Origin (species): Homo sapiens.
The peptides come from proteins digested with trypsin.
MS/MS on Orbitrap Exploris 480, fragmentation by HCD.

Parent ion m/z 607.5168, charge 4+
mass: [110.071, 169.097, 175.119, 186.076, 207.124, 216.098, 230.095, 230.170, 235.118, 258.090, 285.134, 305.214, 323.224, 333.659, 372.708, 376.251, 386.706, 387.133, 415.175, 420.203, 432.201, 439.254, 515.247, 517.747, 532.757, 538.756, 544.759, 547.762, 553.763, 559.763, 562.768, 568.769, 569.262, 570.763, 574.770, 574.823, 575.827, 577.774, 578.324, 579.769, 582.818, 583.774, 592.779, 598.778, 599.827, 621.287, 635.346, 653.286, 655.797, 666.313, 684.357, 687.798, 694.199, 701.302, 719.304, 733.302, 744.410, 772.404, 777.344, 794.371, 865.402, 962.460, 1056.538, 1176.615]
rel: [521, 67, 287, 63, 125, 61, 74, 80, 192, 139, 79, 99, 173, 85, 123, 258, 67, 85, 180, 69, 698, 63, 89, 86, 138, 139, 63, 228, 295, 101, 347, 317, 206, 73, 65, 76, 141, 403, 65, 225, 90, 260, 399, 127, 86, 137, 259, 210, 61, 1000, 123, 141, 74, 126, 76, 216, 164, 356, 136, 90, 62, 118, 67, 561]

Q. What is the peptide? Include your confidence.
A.
- [TMTpro]-AW[Oxidation]GHPC[Carbamidomethyl]EM[Oxidation]C[Carbamidomethyl]PAQPHPC[Carbamidomethyl]R	0.90

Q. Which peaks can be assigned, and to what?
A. 110.071 -> imm(H); 169.097 -> internal-PA; 175.119 -> y1; 207.124 -> internal-HP-CO; 230.095 -> internal-PC[Carbamidomethyl]-CO; 235.118 -> internal-HP; 258.090 -> internal-PC[Carbamidomethyl]; 285.134 -> y4(2+); 305.214 -> cleaved tag; 333.659 -> y5(2+); 376.251 -> b1; 386.706 -> b4(2+); 387.133 -> internal-PC[Carbamidomethyl]E; 415.175 -> y3-NH3; 432.201 -> y3; 515.247 -> b6(2+); 569.262 -> y4; 570.763 -> b7-H2O(2+); 578.324 -> b2; 579.769 -> b7(2+); 635.346 -> b3; 653.286 -> b8(2+); 666.313 -> y5; 694.199 -> internal-PC[Carbamidomethyl]EM[Oxidation]C[Carbamidomethyl]; 733.302 -> b9(2+); 744.410 -> a4; 772.404 -> b4; 777.344 -> y6-NH3; 794.371 -> y6; 865.402 -> y7; 962.460 -> y8

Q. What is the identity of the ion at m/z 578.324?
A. m/z 578.324, ion b2, the first 2 residues (AW), charge 1+.